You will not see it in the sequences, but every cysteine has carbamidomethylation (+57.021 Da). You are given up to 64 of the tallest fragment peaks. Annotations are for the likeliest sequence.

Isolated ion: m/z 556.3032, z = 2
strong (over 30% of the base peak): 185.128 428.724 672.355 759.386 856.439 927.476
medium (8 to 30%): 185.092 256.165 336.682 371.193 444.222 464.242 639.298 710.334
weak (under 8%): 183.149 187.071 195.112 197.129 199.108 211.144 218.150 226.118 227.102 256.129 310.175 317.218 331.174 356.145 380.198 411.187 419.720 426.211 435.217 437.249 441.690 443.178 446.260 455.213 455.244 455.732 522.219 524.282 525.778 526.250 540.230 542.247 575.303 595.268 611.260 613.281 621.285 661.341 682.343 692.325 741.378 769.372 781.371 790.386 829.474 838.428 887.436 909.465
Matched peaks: 218.150 = y2 +AK, 317.218 = y3 +V, 446.260 = y4 +E, 575.303 = y5 +E, 672.355 = y6 +P, 336.682 = y6^2+, 759.386 = y7 +S, 380.198 = y7^2+, 856.439 = y8 +P, 428.724 = y8^2+, 927.476 = y9 +A, 464.242 = y9^2+, 185.128 = b2 +AI, 256.165 = b3 +A, 741.378 = y7-H2O, 371.193 = y7-H2O^2+, 838.428 = y8-H2O, 419.720 = y8-H2O^2+, 909.465 = y9-H2O, 455.732 = y9-NH3^2+, 185.092 = PS internal, 199.108 = PE-CO internal, 227.102 = PE internal, 256.129 = APS internal, 356.145 = PEE internal, 411.187 = PSPE internal, 443.178 = SPEE internal, 455.213 = PEEV internal, 526.250 = PEEVA internal, 540.230 = PSPEE internal, 639.298 = PSPEEV internal
Suggested sequence: AIAPSPEEVAK (confidence 0.99)
Theoretical neutral mass: 1110.5921 Da
Mass error: -0.2 ppm
Matched intensity: 88%
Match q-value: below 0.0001
From protein: BTB domain-containing protein (CTHT_0050450, G0SD17)
Location: 953-963
Measured neutral mass: 1110.592 Da
Order not shown by the fragments: A1-I2, A10-K11

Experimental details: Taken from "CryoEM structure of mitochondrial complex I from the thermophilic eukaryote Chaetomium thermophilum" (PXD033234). Organism(s): Thermochaetoides thermophila. Proteins were subjected to digestion with trypsin. Spectra were acquired by HCD fragmentation; the instrument was Orbitrap Fusion Lumos.